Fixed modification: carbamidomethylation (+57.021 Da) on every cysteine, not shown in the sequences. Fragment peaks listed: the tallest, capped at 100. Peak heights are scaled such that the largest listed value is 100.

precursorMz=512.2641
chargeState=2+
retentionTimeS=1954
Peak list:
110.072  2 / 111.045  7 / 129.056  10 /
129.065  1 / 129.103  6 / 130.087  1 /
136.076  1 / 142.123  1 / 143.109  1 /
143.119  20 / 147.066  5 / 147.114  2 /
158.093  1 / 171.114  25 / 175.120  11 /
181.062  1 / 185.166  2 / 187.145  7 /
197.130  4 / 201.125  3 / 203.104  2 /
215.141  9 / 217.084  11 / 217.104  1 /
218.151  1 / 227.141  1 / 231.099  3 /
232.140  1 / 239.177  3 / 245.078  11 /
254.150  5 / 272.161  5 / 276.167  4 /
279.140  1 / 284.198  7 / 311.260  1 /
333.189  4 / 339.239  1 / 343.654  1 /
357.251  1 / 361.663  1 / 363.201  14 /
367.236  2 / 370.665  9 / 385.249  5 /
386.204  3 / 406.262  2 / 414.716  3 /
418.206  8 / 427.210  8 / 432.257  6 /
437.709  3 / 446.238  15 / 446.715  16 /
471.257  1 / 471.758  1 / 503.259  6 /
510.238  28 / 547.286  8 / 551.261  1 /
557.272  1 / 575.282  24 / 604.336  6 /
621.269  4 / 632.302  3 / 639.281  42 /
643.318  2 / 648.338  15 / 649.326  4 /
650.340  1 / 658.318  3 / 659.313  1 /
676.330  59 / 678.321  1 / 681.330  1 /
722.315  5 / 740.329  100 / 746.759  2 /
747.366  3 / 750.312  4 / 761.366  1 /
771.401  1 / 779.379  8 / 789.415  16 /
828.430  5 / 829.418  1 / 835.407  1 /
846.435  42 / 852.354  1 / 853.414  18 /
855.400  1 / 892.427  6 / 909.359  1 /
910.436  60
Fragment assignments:
175.120: y1
276.167: y2
363.201: y3
510.238: y4
639.281: y5
740.329: y6
370.665: y6++
853.414: y7
427.210: y7++
910.436: y8
171.114: b2
284.198: b3
385.249: b4
158.093: y1-NH3
446.238: y4-CH4SO
575.282: y5-CH4SO
621.269: y5-H2O
676.330: y6-CH4SO
722.315: y6-H2O
361.663: y6-H2O++
789.415: y7-CH4SO
835.407: y7-H2O
418.206: y7-H2O++
846.435: y8-CH4SO
892.427: y8-H2O
446.715: y8-H2O++
367.236: b4-H2O
643.318: b6-H2O
143.119: a2
357.251: a4
503.259: parent-H2O++
187.145: LT-CO internal
197.130: LT-H2O internal
203.104: TE-CO internal
215.141: LT internal
231.099: TE internal
254.150: GLT-H2O internal
272.161: GLT internal
Rank 1: LGLTEM[Oxidation]STR (confidence 99%)
Modified residues: oxidation on M6
Error: +6.8 ppm
Explained intensity: 77%
Species: Homo sapiens
Order not fixed by the main ion series: none

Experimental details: Origin (species): Homo sapiens. Fragmentation mode: HCD.